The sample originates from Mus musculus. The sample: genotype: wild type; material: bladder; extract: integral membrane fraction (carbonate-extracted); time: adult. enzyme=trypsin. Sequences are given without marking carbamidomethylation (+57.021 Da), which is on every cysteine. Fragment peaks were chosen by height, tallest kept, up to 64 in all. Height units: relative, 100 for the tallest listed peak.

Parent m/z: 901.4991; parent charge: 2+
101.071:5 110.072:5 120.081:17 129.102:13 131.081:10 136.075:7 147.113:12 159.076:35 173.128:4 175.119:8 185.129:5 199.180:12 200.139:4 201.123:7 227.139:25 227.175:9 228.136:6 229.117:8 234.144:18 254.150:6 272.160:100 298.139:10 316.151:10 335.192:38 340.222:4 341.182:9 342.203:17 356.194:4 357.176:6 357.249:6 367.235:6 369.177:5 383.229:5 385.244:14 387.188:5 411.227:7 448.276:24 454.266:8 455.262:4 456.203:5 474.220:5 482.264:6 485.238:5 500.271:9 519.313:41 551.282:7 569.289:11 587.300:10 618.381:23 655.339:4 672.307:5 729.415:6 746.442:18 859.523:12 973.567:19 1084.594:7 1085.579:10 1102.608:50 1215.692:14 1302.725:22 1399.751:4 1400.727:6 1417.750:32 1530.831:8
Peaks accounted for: 101.071 -> immonium Q, 129.102 -> y1-H2O, 131.081 -> a2, 147.113 -> y1, 159.076 -> b2, 173.128 -> int(SI-CO), 185.129 -> int(AL), 199.180 -> int(LL-CO), 200.139 -> int(NL-CO), 201.123 -> int(SI), 227.175 -> int(LL), 228.136 -> int(NL), 229.117 -> int(LD), 234.144 -> y2, 254.150 -> b3-H2O, 272.160 -> b3, 298.139 -> int(LDS-H2O), 316.151 -> int(LDS), 335.192 -> y3, 342.203 -> int(LLD), 356.194 -> int(NLQ), 357.176 -> int(IQ(+0.98)N), 357.249 -> a4, 367.235 -> b4-H2O, 385.244 -> b4, 448.276 -> y4, 455.262 -> int(NLQV), 482.264 -> b5-H2O, 485.238 -> int(Q(+0.98)NLQ), 500.271 -> b5, 519.313 -> y5, 569.289 -> b6-H2O, 587.300 -> b6, 618.381 -> y6, 729.415 -> y7-NH3, 746.442 -> y7, 859.523 -> y8, 973.567 -> y9, 1084.594 -> y10-H2O, 1085.579 -> y10-NH3, 1102.608 -> y10, 1215.692 -> y11, 1302.725 -> y12, 1399.751 -> y13-H2O, 1400.727 -> y13-NH3, 1417.750 -> y13, 1530.831 -> y14
Putative peptide: SALLDSIQ(+0.98)NLQVALTSK (confidence 95%)
Modified residues: deamidation on Q8 | Precursor error: +0.2 ppm | Matched intensity: 84% | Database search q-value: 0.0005 | Protein's organism: Mus musculus | Precursor neutral mass: 1800.984 Da | Residues the ladder does not order: S1-A2